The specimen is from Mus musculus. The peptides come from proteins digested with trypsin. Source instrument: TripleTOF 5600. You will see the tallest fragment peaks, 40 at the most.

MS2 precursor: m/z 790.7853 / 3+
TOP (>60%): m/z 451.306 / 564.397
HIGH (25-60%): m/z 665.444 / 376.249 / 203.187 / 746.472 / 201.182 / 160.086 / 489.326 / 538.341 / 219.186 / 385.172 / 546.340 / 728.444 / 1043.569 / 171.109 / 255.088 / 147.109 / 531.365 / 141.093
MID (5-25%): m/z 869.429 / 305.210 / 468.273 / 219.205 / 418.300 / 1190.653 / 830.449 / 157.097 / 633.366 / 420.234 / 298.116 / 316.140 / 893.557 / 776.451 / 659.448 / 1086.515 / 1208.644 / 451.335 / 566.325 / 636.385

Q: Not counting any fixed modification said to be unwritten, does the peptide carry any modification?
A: Yes. Modification entry: an iTRAQ 8-plex tag on the N-terminus and an iTRAQ 8-plex tag on K17.

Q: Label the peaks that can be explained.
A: 451.306 is y1 +K(+304.21), 564.397 is y2 +L, 665.444 is y3 +T, 893.557 is y5 +DL, 376.249 is b1 +(+304.21)-A, 489.326 is b2 +I, 659.448 is b4 +GL, 746.472 is b5 +S, 1208.644 is b9, 728.444 is b5-H2O, 1043.569 is b8-H2O, 1190.653 is b9-H2O, 385.172 is internal-PTAD, 305.210 is intact tag

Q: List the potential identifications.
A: (+304.21)-AIGLSPMSFPTADLTLK(+304.21)
Confidence: 0.99
Next best: none

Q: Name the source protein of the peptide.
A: Protein PRRC2B (Prrc2b, Q7TPM1), residues 1155 to 1171.